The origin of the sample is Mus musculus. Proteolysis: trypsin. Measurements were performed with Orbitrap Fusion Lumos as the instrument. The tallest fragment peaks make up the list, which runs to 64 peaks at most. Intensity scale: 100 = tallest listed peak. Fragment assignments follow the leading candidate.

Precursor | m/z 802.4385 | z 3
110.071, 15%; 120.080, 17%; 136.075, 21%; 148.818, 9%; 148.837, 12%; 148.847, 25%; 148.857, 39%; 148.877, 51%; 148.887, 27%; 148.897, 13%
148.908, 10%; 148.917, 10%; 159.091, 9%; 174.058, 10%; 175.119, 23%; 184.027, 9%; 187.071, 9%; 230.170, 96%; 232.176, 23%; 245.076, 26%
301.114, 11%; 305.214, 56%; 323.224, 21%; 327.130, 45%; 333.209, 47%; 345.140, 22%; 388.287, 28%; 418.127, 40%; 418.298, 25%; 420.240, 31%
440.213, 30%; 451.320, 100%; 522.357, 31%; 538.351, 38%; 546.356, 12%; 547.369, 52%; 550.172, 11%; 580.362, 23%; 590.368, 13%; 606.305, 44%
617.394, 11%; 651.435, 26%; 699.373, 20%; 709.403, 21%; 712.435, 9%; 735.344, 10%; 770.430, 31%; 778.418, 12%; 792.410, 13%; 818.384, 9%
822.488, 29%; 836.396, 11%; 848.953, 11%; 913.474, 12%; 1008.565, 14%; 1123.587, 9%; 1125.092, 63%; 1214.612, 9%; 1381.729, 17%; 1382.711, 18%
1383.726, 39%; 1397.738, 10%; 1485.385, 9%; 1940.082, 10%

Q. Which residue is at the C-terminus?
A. It is lysine (K).

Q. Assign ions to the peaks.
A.
ion	m/z
y1 +K[TMTpro]	451.320
y2 +E	580.362
y3 +E	709.403
y4 +I	822.488
y5 +W	1008.565
b1 +[TMTpro]-D	420.240
b3 +AD	606.305
b4 +E	735.344
b5 +T	836.396
b7 +K[TMTpro]E	1397.738
b7^2+	699.373
b8^2+ +W	792.410
b9^2+ +I	848.953
b10^2+ +E	913.474
b5-H2O	818.384
imm. W	159.091
tag ion	305.214

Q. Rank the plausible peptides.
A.
  [TMTpro]-DADETK[TMTpro]EWIEEK[TMTpro] | secure

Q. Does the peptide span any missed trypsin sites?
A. The enzyme failed to cut after K6, giving a count of 1.

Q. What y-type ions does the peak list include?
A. y1, y2, y3, y4 and y5.

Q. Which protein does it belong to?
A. Spectrin alpha chain, non-erythrocytic 1 (Sptan1, P16546), residues 1241 to 1252.